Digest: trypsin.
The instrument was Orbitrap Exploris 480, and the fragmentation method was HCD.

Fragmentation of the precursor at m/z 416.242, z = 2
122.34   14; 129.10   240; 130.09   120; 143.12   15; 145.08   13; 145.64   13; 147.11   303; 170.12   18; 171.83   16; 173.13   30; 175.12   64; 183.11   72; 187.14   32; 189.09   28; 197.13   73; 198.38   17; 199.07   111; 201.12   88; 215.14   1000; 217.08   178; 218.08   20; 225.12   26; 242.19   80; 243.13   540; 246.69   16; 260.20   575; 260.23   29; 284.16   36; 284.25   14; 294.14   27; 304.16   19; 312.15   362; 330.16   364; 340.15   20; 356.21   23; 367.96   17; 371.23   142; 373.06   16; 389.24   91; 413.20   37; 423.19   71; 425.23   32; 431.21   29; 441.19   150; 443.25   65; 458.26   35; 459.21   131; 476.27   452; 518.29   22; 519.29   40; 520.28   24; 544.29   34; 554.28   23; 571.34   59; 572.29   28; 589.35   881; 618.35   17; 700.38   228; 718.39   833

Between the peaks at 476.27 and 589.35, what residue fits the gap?
For a gap of 113.08, the match is leucine or isoleucine (L/I), with residue mass 113.08.

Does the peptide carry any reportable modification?
None to report.

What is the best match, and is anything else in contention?
1. IELSELK 98%

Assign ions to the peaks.
147.11 [y1 +K] | 260.20 [y2 +L] | 389.24 [y3 +E] | 476.27 [y4 +S] | 589.35 [y5 +L] | 718.39 [y6 +E] | 243.13 [b2 +IE] | 356.21 [b3 +L] | 443.25 [b4 +S] | 572.29 [b5 +E] | 129.10 [y1-H2O] | 130.09 [y1-NH3] | 242.19 [y2-H2O] | 371.23 [y3-H2O] | 458.26 [y4-H2O] | 571.34 [y5-H2O] | 700.38 [y6-H2O] | 225.12 [b2-H2O] | 425.23 [b4-H2O] | 554.28 [b5-H2O] | 215.14 [a2] | 544.29 [a5] | 173.13 [LS-CO internal] | 183.11 [LS-H2O internal] | 189.09 [SE-CO internal] | 199.07 [SE-H2O internal] | 201.12 [LS internal] | 217.08 [SE internal] | 312.15 [ELS-H2O internal] | 330.16 [ELS internal] | 459.21 [ELSE internal]

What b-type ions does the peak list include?
b2, b3, b4 and b5.

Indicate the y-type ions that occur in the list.
y1, y2, y3, y4, y5 and y6.

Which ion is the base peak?
m/z 215.14 is identified as a2, representing the first 2 residues (IE), charge 1+, minus CO.